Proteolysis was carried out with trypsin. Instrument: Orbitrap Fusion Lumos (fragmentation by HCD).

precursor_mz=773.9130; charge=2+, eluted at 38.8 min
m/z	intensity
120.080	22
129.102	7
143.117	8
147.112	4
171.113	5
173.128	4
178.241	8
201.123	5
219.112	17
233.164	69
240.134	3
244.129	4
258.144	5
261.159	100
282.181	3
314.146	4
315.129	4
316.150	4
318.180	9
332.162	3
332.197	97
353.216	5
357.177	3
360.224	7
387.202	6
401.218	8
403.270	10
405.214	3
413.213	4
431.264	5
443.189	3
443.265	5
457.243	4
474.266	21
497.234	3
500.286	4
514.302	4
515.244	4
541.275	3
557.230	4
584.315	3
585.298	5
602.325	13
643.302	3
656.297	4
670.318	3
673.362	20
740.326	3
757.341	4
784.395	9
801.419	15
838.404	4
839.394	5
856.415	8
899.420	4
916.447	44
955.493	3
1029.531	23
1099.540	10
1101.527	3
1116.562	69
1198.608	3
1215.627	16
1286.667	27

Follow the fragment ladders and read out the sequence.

Precursor: m/z 773.9130; charge: 2+; neutral mass: 1545.811 Da.

y series, read from the C-terminus, beginning at water plus a proton (19.018):
y1 147.112: +128.094 = K
y3 360.224: +213.112 = a gap that could be G + R, or N + V
y4 474.266: +114.042 = N
y5 602.325: +128.059 = Q
y6 673.362: +71.037 = A
y7 801.419: +128.057 = Q
y8 916.447: +115.028 = D
y9 1029.531: +113.084 = L/I
y10 1116.562: +87.031 = S
y11 1215.627: +99.065 = V
How far from the last y ion to MH+? 331.19 = unidentified residues

b ladder, starting at 1.007 for a proton, read from the N-terminus:
b2 261.159: +260.152 = a gap that could be F + L/I
b3 332.197: +71.038 = A
b4 431.264: +99.067 = V
b(n) 1286.667: +855.403 = unidentified residues
Gap from the last b ion to MH+ - H2O: 242.14 = a gap that could be E + L/I, or K + N

The complement of y 360.224 lies 99.06 from b 1286.667: V
The complement of y 147.112 lies 114.05 from b 1286.667: N

Together the steps give [260.152 Da]AVSLDQAQNVNK, with each open stretch written as its mass. L stands for leucine or isoleucine, which have the same mass.

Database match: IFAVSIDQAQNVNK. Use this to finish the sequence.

260.152 = IF (calculated 260.152)
Whole peptide: calculated 1545.815 Da, measured 1545.811.

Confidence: very strong, 99%
Fragment ions: 147.112 -> y1 | 360.224 -> y3 | 474.266 -> y4 | 602.325 -> y5 | 673.362 -> y6 | 801.419 -> y7 | 401.218 -> y7^2 | 916.447 -> y8 | 1029.531 -> y9 | 1116.562 -> y10 | 1215.627 -> y11 | 261.159 -> b2 | 332.197 -> b3 | 431.264 -> b4 | 1286.667 -> b12 | 129.102 -> y1-H2O | 244.129 -> y2-NH3 | 457.243 -> y4-NH3 | 585.298 -> y5-NH3 | 784.395 -> y7-NH3 | 899.420 -> y8-NH3 | 1099.540 -> y10-NH3 | 1198.608 -> y11-NH3 | 500.286 -> b5-H2O | 233.164 -> a2 | 403.270 -> a4 | 143.117 -> AV-CO internal | 171.113 -> AV internal | 173.128 -> SI-CO internal | 201.123 -> SI internal | 219.112 -> FA internal | 240.134 -> AVS-H2O internal | 258.144 -> AVS internal | 314.146 -> AQN internal | 315.129 -> DQA internal | 316.150 -> SID internal | 318.180 -> FAV internal | 357.177 -> IDQ internal | 405.214 -> FAVS internal | 413.213 -> AQNV internal | 443.189 -> DQAQ internal | 120.080 -> imm F